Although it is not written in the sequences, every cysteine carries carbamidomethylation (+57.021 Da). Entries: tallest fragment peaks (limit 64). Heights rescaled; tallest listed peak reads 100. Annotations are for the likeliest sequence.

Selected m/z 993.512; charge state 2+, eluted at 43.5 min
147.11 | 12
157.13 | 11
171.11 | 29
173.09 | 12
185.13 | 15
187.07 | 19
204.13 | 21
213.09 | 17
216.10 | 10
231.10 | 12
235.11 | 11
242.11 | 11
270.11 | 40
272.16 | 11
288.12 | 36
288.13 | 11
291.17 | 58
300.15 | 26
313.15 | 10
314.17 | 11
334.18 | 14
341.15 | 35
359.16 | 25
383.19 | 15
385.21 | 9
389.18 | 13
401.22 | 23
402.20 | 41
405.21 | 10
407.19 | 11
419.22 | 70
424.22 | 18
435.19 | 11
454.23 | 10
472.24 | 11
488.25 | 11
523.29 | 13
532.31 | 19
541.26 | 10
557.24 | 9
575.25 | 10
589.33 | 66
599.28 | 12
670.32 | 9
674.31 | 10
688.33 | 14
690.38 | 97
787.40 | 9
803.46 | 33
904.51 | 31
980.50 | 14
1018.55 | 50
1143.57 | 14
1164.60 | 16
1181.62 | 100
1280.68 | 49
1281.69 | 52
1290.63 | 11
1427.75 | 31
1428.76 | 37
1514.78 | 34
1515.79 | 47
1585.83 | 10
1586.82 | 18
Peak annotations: y1 147.11 | y2 204.13 | y3 291.17 | y4 419.22 | y5 532.31 | y6 589.33 | y7 690.38 | y8 803.46 | y9 904.51 | y10 1018.55 | y11 1181.62 | y12 1280.68 | y13 1427.75 | y14 1514.78 | y15 1585.83 | b2 171.11 | b3 300.15 | b5 472.24 | y4-H2O 401.22 | y4-NH3 402.20 | y11-NH3 1164.60 | b4-H2O 383.19 | b5-H2O 454.23 | b6-H2O 541.26 | b7-H2O 688.33 | b8-H2O 787.40 | a3 272.16 | internal TA 173.09 | internal GE 187.07 | internal ET-H2O 213.09 | internal NT 216.10 | internal ET 231.10 | internal SF 235.11 | internal GET-H2O 270.11 | internal GET 288.12 | internal SFV 334.18 | internal GETA 359.16 | internal ASFV 405.21 | internal TASF 407.19 | y12 iso1 1281.69 | y13 iso1 1428.76 | y14 iso1 1515.79 | y15 iso1 1586.82
Putative IDs:
1. IGETASFVYNTITGIQSGK, probability 99%
Modifications: none
Chemical formula: C88H140N22O30
Matched intensity: 83%
Bond coverage: 17 of 18
Species: Acetivibrio thermocellus
Residues whose order the peaks leave open: I1-G2

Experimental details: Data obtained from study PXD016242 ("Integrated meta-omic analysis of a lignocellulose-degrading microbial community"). The digesting enzyme was trypsin. Mass spectrometer: Q Exactive. Fragmentation method: HCD.